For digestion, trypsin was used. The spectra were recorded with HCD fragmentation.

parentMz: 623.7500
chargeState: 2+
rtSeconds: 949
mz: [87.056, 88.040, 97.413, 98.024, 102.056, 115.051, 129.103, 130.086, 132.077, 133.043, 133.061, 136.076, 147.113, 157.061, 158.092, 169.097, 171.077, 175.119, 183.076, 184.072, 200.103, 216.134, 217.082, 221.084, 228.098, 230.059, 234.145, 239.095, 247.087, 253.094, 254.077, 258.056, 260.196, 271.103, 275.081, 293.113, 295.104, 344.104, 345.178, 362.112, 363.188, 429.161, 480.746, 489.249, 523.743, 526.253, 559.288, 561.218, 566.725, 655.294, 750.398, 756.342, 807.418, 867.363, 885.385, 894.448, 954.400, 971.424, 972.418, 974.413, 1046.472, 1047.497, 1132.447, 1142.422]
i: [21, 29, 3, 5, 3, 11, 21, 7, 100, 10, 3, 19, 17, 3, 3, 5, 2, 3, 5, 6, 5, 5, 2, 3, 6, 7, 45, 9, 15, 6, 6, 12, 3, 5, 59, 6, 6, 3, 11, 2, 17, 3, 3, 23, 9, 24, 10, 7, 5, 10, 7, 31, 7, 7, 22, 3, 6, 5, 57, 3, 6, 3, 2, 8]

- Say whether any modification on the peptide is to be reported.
  Yes, it bears carbamidomethylation on C2 and deamidation on Q6.

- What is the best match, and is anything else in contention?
  NC[Carbamidomethyl]SETQ[Deamidated]YESK [99%]

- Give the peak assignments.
  147.11 [y1], 234.15 [y2], 363.19 [y3], 526.25 [y4], 655.29 [y5], 756.34 [y6], 885.39 [y7], 972.42 [y8], 1132.45 [y9], 566.73 [y9^2+], 275.08 [b2], 362.11 [b3], 129.10 [y1-H2O], 130.09 [y1-NH3], 216.13 [y2-H2O], 345.18 [y3-H2O], 954.40 [y8-H2O], 258.06 [b2-NH3], 344.10 [b3-H2O], 87.06 [a1], 247.09 [a2], 217.08 [internal SE], 293.11 [internal Q[Deamidated]Y], 102.06 [imm(E)], 133.04 [imm(C(cam))], 136.08 [imm(Y)]

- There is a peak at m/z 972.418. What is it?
  m/z 972.418: y8, the last 8 residues (SETQYESK), charge 1+.

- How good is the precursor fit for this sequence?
  The calculated m/z comes out at 623.7483, for an error of +2.8 ppm.

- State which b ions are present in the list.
  b2 and b3.

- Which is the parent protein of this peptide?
  14-3-3 protein gamma (YWHAG, P61981), residues 111 to 120.